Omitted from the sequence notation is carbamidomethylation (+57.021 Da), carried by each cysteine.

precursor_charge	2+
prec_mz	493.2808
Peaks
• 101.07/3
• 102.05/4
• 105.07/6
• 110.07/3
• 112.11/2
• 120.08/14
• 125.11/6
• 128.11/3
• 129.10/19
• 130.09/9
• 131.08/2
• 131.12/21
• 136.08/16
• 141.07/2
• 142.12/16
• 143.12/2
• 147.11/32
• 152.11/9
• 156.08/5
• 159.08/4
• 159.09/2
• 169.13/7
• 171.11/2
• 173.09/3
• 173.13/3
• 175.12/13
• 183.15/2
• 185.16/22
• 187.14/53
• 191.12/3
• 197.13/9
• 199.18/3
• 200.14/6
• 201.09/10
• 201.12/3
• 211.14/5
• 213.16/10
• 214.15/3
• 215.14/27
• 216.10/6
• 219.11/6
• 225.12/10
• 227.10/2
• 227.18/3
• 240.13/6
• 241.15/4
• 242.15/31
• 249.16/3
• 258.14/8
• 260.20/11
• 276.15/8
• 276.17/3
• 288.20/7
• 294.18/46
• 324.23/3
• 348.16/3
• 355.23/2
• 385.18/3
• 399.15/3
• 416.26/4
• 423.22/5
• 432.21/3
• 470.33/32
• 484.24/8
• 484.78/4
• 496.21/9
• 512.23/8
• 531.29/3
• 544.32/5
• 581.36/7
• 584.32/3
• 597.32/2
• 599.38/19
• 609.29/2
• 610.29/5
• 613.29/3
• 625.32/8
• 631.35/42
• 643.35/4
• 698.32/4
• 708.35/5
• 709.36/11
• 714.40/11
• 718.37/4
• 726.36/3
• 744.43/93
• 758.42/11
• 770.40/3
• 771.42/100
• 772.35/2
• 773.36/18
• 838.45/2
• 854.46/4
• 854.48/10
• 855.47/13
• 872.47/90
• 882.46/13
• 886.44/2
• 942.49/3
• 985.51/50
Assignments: 147.11 (y1) | 260.20 (y2) | 470.33 (y4) | 599.38 (y5) | 714.40 (y6) | 771.42 (y7) | 872.47 (y8) | 215.14 (b2) | 613.29 (b6) | 726.36 (b7) | 129.10 (y1-H2O) | 130.09 (y1-NH3) | 581.36 (y5-H2O) | 854.46 (y8-H2O) | 197.13 (b2-H2O) | 708.35 (b7-H2O) | 187.14 (a2) | 324.23 (internal PLI) | 399.15 (internal GDEP) | 102.05 (imm(E))
Peptide call: LTGDEPLIK
How sure: 0.99
Formula: C44H76N10O15; Calculated monoisotopic mass: 984.5492 Da; Error: -2.1 ppm; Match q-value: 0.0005

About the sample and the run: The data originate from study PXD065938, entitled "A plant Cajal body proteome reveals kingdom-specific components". Sampled organism(s): Nicotiana benthamiana. Sample details: material: leaf nuclear fractions and isolated Cajal bodies; extract: fluorescence-activated sorted nuclei and particles, crosslink reversed; method: label-free, Orbitrap Exploris 480, top20 HCD; pooled peak list. Peptides were generated by digestion with trypsin. These are deconvoluted peaks, so an ion of higher charge, the precursor included, can appear at its 1+ m/z.